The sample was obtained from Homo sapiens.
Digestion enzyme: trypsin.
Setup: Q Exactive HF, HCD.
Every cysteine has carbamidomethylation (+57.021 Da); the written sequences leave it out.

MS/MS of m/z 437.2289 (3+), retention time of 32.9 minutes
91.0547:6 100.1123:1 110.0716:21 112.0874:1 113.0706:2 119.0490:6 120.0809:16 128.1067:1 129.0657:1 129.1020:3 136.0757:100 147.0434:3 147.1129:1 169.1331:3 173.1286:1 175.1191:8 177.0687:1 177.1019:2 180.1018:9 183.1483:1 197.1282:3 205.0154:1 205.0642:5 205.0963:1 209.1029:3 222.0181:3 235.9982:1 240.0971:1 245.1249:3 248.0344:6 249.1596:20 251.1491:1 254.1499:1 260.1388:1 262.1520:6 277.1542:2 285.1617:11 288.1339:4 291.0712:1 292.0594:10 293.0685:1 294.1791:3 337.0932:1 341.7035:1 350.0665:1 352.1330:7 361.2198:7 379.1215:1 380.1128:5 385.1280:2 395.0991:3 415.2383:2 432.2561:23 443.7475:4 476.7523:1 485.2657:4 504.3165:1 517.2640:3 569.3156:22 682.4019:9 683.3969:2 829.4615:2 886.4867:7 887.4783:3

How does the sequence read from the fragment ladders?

The precursor at m/z 437.2289, charge 3+, has a neutral mass of 1308.665 Da.

y ions, from the C-terminus, starting at water plus a proton (19.018):
y1 175.1191: +156.1013 = R
y2 262.1520: +87.0329 = S
y3 361.2198: +99.0678 = V
y4 432.2561: +71.0363 = A
y5 569.3156: +137.0595 = H
y6 682.4019: +113.0863 = L/I
y7 829.4615: +147.0596 = F
y8 886.4867: +57.0252 = G
Delta (MH+ - last y): 423.19 = a gap (residues unknown)

These singly charged ions give only part of the sequence: <gap 423.19>GFLHAVSR. Each L may be isoleucine.

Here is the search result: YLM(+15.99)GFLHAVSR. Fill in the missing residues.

YLM(+15.99) accounts for the 423.19 gap (calc. 423.183).
The peptide's calculated mass is 1308.665 Da.

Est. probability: 99%
Fragment ions:
y1: 175.1191
y2: 262.1520
y3: 361.2198
y4: 432.2561
y5: 569.3156
y5++: 285.1617
y6: 682.4019
y6++: 341.7035
y7: 829.4615
y7++: 415.2383
y8: 886.4867
y8++: 443.7475
y9++: 517.2640
b2: 277.1542
y2-NH3: 245.1249
y9-CH4SO++: 485.2657
a2: 249.1596
int M(+15.99)G-CO: 177.0687
int GF-CO: 177.1019
int M(+15.99)G: 205.0642
int GF: 205.0963
int HA: 209.1029
int LH: 251.1491
int M(+15.99)GF: 352.1330
immonium H: 110.0716
immonium R-NH3: 112.0874
immonium F: 120.0809
immonium Y: 136.0757